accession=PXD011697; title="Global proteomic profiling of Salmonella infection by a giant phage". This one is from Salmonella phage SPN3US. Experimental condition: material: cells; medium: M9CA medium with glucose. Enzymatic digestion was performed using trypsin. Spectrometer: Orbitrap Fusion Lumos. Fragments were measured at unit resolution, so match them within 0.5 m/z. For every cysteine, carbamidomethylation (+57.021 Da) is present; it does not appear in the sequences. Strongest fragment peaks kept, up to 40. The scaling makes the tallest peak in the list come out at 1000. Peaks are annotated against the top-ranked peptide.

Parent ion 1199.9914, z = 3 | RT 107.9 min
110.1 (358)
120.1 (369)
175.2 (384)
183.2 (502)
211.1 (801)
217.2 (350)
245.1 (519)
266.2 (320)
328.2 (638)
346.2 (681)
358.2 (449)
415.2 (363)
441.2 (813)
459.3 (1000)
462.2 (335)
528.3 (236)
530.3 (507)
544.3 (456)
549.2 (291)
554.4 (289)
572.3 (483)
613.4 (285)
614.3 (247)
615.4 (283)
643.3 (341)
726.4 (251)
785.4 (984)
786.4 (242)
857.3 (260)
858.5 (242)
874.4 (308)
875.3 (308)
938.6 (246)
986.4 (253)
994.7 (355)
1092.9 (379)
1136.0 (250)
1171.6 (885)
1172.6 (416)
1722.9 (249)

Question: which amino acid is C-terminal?
Arginine, symbol R.

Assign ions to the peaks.
175.2 is y1; 544.3 is y4; 785.4 is y6; 1171.6 is y10; 1722.9 is y15; 994.7 is y17^2; 1092.9 is y19^2; 1136.0 is y20^2; 211.1 is b2; 358.2 is b3; 459.3 is b4; 572.3 is b5; 643.3 is b6; 874.4 is b16^2; 938.6 is b17^2; 441.2 is b4-H2O; 554.4 is b5-H2O; 726.4 is b7-H2O; 183.2 is a2; 615.4 is a6; 110.1 is immonium H; 120.1 is immonium F; 786.4 is y6 isotope; 1172.6 is y10 isotope

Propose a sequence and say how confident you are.
LPFTLATNQVEISPVHQPLLLDGTLDQLQQLR - firm

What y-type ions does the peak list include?
y1, y4, y6, y10, y15, y17, y19 and y20.